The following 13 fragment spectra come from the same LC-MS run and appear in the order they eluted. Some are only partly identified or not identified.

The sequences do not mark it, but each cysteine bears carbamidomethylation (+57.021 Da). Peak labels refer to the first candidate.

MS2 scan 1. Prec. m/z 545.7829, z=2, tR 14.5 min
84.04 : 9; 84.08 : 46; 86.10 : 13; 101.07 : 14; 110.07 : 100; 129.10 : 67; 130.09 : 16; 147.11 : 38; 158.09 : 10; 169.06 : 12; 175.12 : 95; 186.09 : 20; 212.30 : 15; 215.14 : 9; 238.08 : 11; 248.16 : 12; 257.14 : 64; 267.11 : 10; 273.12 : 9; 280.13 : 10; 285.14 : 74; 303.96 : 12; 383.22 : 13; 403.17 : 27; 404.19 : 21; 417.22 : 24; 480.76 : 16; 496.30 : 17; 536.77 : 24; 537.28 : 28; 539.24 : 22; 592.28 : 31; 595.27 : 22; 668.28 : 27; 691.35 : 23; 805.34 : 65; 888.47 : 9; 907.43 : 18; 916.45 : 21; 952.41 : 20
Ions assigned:
mz,ion
110.07,Imm-H
175.12,y1
84.08,Imm-K-17
537.28,precursor-17^2
536.77,precursor-18^2
595.27,b5
916.45,b8
496.30,y4
86.10,Imm-L/I
383.22,y3
158.09,y1-17
280.13,b2
Top candidate: KELSDIAHR, carrying a sodium ion in place of a proton (+21.982 Da) at an undetermined site (0.90)

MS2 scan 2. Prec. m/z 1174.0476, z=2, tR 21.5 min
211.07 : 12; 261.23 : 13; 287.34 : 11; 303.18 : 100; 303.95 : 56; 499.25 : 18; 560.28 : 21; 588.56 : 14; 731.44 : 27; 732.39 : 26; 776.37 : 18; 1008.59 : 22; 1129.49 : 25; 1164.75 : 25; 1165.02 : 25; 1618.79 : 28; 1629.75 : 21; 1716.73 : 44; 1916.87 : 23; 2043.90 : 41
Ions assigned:
mz,ion
303.18,y2
1716.73,y16
2043.90,b21
1129.49,y10
1165.02,precursor-17^2
1916.87,y18
560.28,y5
499.25,b6-18
776.37,y7
Top candidate: SASALSISGGEEKSEHSEAADQR as its M+1 isotope (0.90)
Intensity explained: 55%

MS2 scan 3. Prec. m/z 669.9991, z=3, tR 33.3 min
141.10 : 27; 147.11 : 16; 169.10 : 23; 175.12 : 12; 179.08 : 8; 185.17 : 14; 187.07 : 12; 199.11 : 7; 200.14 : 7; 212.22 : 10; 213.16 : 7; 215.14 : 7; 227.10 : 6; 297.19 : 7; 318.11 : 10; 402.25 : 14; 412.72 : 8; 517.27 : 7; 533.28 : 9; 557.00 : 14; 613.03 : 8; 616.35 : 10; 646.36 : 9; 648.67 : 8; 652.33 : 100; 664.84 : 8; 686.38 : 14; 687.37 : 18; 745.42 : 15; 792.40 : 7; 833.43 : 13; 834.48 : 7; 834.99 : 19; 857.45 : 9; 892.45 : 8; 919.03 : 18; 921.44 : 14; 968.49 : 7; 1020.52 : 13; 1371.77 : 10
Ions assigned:
mz,ion
687.37,y7
402.25,y4
175.12,y1
616.35,y6
412.72,y8^2
648.67,precursor-64^3
517.27,y5
968.49,y10
200.14,a2
Top candidate: INM[+15.9949]AHLCIAGSHAVN[+0.9840]GVAR (0.90)
Intensity explained: 17%

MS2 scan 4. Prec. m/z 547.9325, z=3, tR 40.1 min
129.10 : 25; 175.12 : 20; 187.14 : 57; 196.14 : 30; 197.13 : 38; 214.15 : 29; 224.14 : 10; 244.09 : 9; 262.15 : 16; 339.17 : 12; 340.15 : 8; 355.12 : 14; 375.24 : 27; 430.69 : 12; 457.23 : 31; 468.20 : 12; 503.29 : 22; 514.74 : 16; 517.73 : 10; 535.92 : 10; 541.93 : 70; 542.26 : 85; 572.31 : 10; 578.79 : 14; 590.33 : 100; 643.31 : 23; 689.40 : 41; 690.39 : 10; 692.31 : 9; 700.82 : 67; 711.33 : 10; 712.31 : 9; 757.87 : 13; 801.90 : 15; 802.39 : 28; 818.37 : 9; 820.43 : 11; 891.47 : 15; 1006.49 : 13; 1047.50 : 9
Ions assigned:
mz,ion
590.33,y5
542.26,precursor-17^3
541.93,precursor-18^3
700.82,y12^2
689.40,y6
214.15,a2
375.24,y3
643.31,y11^2
503.29,y4
175.12,y1
262.15,y2
891.47,y8
1006.49,y9
468.20,b8-18^2
339.17,b3-18
820.43,y7
572.31,y5-18
517.73,b9-18^2
224.14,b2-18
692.31,y12-17^2
340.15,b3-17
Top candidate: QLDEKDAMVSQLSR with a sodium ion in place of a proton (+21.982 Da) (unlocalised) (0.90)
Protein match: Myosin-4 (Myh4, Q5SX39)
Location: 1294-1307

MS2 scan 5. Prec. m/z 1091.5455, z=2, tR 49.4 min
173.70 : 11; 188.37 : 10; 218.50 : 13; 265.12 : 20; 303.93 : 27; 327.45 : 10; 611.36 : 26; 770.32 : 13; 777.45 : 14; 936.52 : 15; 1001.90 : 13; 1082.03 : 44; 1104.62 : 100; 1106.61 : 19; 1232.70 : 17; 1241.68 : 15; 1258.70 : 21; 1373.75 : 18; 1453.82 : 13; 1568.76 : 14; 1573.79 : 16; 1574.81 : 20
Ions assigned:
mz,ion
1104.62,y10
1082.03,precursor-17^2
611.36,y5
265.12,b2
1232.70,y11
936.52,y8
Top candidate: TYMMSNGYKPAPLDLSHVR as its M+2 isotope (0.80) or TYMMSN[+0.9840]GYKPAPLDLSHVR as its M+1 isotope (0.05)
The extra dalton could be deamidation or an isotope peak.
Protein match: Ryanodine receptor 1 (Ryr1, E9PZQ0)
Location: 959-977

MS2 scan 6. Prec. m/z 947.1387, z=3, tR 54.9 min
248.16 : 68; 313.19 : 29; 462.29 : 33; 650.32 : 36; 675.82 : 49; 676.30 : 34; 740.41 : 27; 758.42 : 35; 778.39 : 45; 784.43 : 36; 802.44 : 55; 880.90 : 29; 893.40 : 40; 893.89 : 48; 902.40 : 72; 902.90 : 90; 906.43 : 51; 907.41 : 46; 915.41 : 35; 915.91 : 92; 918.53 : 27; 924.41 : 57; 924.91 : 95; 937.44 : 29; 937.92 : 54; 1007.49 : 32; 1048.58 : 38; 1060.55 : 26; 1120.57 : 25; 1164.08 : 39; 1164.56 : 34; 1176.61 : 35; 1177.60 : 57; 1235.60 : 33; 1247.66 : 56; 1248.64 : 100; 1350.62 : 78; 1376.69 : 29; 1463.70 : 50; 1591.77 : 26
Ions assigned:
mz,ion
1350.62,b12
248.16,y2
1247.66,y11
906.43,b8
1463.70,b13
675.82,b12^2
778.39,b7
1164.08,y20^2
650.32,b6
1176.61,y10
462.29,y4
1235.60,b11
1007.49,b9
313.19,b3
1376.69,y12
918.53,y8
1120.57,b10
Top candidate: ALQEAHQQTLDDLQ[+0.9840]AEEDKVNTLTK (0.35) or ALQEAHQQTLDDLQAEEDKVN[+0.9840]TLTK (0.30) or ALQEAHQQTLDDLQAEEDKVNTLTK as its M+1 isotope (0.10)

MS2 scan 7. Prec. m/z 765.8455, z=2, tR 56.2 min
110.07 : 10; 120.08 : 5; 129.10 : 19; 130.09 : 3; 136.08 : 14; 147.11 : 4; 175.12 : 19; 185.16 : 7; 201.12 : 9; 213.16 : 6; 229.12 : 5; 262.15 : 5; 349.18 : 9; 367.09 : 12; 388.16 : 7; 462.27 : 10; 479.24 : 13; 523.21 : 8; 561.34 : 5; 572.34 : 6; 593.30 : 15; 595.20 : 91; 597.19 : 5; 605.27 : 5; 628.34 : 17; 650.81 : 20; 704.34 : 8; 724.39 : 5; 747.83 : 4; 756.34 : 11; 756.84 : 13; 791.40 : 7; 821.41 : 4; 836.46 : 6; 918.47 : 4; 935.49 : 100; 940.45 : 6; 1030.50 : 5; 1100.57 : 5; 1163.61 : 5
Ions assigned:
mz,ion
935.49,y8-18
175.12,y1
756.84,precursor-17^2
756.34,precursor-18^2
462.27,y4
349.18,y3
262.15,y2
120.08,Imm-F
Top candidate: M[+15.9949]DNAEACFILSSR as its M+1 isotope (0.40)

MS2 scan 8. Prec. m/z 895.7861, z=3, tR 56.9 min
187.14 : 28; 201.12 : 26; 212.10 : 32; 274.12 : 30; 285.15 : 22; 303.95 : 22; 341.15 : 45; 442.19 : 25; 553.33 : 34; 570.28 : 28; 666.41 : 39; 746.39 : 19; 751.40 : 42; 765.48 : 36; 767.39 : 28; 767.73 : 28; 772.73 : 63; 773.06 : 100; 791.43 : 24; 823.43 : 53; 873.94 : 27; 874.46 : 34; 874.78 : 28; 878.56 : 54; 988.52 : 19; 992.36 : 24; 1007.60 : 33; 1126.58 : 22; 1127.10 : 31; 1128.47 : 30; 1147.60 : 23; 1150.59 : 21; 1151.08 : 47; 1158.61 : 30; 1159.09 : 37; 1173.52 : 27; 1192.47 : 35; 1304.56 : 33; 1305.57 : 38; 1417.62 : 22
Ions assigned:
mz,ion
878.56,y7
666.41,y5
765.48,y6
553.33,y4
274.12,b2
1147.60,y20-18^2
Top candidate: CIVPNEN[+0.9840]KTPGVM[+15.9949]DSFLVLHQLR as its M+1 isotope (0.30) or CIVPN[+0.9840]ENKTPGVM[+15.9949]DSFLVLHQLR as its M+1 isotope (0.25)

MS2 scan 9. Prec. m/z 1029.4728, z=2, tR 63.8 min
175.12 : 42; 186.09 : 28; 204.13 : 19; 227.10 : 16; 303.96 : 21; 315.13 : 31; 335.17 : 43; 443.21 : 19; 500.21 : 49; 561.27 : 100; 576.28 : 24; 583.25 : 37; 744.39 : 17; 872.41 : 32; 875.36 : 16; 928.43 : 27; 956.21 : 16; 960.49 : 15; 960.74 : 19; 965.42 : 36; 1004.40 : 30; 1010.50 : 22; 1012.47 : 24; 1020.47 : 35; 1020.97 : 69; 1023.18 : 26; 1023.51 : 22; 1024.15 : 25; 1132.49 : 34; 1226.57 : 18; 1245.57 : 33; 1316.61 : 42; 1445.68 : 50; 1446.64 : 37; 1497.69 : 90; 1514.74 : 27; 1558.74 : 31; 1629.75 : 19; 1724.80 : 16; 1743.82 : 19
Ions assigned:
mz,ion
561.27,y5
1497.69,b13
1020.97,precursor-17^2
500.21,b5
335.17,y3
1316.61,y11
1020.47,precursor-18^2
1132.49,y9
1245.57,y10
872.41,y15^2
1558.74,y13
315.13,b3
1004.40,y8
186.09,b2
928.43,y16-17^2
1743.82,y15
204.13,y2
1629.75,y14
227.10,internal PE
875.36,y7
Top candidate: NAENAIEALKEYEPEMGK with a sodium ion in place of a proton (+21.982 Da); the site is not settled (0.90)

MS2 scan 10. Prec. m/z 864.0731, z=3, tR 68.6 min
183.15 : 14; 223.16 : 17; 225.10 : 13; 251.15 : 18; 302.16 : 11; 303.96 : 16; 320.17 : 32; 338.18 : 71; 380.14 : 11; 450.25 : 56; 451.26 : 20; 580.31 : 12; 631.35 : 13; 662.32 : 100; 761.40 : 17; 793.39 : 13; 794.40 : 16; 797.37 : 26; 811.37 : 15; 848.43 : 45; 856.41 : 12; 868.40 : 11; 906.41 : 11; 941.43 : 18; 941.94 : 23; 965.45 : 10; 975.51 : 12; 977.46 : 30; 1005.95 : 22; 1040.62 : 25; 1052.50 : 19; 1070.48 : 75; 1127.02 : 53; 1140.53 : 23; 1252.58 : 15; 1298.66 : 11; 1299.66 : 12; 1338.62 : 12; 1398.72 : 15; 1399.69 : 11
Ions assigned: -
Top candidate: no confident match

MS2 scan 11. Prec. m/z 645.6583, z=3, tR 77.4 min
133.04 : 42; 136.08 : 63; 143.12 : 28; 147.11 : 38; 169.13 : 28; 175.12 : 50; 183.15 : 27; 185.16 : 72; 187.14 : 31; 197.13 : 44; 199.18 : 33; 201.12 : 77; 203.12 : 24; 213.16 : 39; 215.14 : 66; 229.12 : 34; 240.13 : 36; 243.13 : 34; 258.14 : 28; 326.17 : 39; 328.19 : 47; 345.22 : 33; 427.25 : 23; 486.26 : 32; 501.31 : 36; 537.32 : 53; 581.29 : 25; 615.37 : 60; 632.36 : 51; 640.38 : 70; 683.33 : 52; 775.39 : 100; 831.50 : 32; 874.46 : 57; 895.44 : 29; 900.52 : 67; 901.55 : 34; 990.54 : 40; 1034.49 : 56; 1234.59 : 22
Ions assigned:
mz,ion
775.39,y7
185.16,a2
874.46,y8
1034.49,y9
175.12,y1
328.19,b3
133.04,Imm-C(cam)
213.16,b2
501.31,y5
345.22,y3
427.25,b4
1234.59,y11
Top candidate: VLDVLCSLCVCNGVAVR as its M+1 isotope (0.99)
Intensity explained: 33%
Protein match: Ryanodine receptor 1 (Ryr1, E9PZQ0)
Location: 600-616

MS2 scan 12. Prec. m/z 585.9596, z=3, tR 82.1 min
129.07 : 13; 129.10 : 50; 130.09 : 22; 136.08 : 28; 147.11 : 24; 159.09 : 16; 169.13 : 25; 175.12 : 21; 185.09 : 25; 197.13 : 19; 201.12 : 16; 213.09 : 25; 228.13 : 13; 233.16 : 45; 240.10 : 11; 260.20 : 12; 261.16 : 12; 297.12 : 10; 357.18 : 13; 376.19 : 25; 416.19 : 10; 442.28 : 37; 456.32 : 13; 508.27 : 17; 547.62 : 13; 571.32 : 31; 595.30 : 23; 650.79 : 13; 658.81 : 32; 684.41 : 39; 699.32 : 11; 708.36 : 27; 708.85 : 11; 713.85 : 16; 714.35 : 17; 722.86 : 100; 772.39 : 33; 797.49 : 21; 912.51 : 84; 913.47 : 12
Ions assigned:
mz,ion
722.86,y13^2
129.10,y1-18
772.39,y14^2
213.09,b2
185.09,a2
147.11,y1
130.09,y1-17
714.35,y13-17^2
713.85,y13-18^2
547.62,y15^3
456.32,y4
260.20,y2
Top candidate: DPVGGSVEFQFVPVLK plus a calcium ion in place of two protons (+37.947 Da), site not determined (0.40)

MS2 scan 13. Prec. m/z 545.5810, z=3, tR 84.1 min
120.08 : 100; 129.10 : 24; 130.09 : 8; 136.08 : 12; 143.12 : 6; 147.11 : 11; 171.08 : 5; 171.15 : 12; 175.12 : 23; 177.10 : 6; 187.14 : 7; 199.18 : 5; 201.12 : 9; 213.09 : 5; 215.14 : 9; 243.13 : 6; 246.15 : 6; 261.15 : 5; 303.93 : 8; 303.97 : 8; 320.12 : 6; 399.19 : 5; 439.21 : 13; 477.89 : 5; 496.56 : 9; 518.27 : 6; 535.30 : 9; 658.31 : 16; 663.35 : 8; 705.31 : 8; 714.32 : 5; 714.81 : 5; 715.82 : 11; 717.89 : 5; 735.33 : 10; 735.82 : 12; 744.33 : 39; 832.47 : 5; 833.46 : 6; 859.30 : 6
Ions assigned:
mz,ion
120.08,Imm-F
744.33,y12^2
175.12,y1
658.31,y10^2
439.21,y10^3
735.82,y12-17^2
715.82,y11^2
735.33,y12-18^2
496.56,y12^3
535.30,y4
663.35,y5
177.10,a2
320.12,b3
518.27,y4-17
859.30,b7
Top candidate: FGDMQEIIQNFVR, carrying a calcium ion in place of two protons (+37.947 Da) at an undetermined site (0.90)

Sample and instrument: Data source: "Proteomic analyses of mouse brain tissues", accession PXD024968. Material from Mus musculus was analysed. Protease used: trypsin. Spectra were acquired by HCD fragmentation; the instrument was Q Exactive HF.